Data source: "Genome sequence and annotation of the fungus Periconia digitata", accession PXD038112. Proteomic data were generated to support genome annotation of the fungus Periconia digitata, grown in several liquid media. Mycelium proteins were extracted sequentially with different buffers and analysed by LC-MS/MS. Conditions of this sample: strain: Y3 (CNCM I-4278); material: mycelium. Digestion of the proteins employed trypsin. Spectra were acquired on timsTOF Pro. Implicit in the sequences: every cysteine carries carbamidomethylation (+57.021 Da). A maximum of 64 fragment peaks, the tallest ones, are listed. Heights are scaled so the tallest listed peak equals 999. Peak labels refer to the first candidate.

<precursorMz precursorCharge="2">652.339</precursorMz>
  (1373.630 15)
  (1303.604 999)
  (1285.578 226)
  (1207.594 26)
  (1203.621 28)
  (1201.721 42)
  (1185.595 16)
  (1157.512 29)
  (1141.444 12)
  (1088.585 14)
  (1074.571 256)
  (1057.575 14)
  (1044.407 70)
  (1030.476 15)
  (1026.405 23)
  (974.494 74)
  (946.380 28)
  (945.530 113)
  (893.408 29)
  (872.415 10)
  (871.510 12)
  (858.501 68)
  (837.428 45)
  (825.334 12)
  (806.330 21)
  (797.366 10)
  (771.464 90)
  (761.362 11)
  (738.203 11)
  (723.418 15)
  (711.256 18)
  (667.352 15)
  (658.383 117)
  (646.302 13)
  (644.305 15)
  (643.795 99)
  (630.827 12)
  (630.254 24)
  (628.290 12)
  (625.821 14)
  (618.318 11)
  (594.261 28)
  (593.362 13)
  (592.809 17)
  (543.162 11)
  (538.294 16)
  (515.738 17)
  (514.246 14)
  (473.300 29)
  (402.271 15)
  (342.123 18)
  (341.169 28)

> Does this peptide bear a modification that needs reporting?
None.

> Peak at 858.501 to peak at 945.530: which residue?
The gap is 87.029, which matches serine (S), residue mass 87.032.

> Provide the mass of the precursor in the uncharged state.
Neutral mass: 1302.663 Da; formula: (m/z − 1.00728) × 2.

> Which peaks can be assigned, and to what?
b3-NH3 = 342.123 | y4 = 402.271 | y5 = 473.300 | y12-H2O^2 = 592.809 | b6-H2O = 628.290 | b6 = 646.302 | y7 = 658.383 | y8 = 771.464 | y9 = 858.501 | y10 = 945.530 | y11 = 1074.571 | y12-NH3 = 1185.595

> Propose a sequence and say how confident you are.
1. TQESSLGQAAAIK: 99%
Probable co-eluting peptide: EAEHDEIYGIK, 2+, precursor 652.31. Ions: y5 = 593.362 | b6 = 711.256 | y7 = 837.428 | y8 = 974.494